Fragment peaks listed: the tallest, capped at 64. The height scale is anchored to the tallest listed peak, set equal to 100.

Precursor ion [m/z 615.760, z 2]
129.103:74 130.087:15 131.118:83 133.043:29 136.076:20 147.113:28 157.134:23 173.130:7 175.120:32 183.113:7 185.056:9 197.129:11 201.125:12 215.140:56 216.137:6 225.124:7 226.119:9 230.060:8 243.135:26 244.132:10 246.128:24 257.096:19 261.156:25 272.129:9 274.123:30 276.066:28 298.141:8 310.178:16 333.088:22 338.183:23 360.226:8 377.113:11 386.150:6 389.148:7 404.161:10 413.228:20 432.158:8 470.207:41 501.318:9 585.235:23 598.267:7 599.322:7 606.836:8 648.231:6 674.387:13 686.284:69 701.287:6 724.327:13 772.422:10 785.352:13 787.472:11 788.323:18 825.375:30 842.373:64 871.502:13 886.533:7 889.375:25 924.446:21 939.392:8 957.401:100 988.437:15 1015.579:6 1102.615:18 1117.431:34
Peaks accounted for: y1 +K 147.113; y2 +Y 310.178; y3 +C(cam) 470.207; y4 +D 585.235; y5 +T 686.284; y6 +V 785.352; y7 +G 842.373; y8 +D 957.401; y9 +C(cam) 1117.431; b2 +LC(cam) 274.123; b3 +D 389.148; y1-18 129.103; y1-17 130.087; y8-18 939.392; a2 246.128; int C(cam)DG 333.088; int TDC(cam) 377.113; int C(cam)DGV 432.158; imm C(cam) 133.043; imm Y 136.076
Top hit: LC(cam)DGVTDC(cam)YK - 99%
Formula: C50H79N13O19S2
Calculated monoisotopic mass: 1229.5057 Da
Explained intensity: 47%
Backbone bonds with an ion: 9 of 9
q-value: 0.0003
From protein: Dumpy (692894, A0A8R2QU45)
Apparently also in the isolation window: KSEVITNVVNK (2+, m/z 615.86): y2 261.156; y3 360.226; y6 674.387; b7 772.422; y7 787.472; y8 886.533; y9 1015.579; y10 1102.615

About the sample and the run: Sample species: Bombyx mori. Sample details: material: whole animal; time: pupa, day 3 post-pupation; stage: pupa. The enzyme used for digestion was trypsin. Fragmentation was carried out by HCD, with Orbitrap Exploris 480 as the instrument.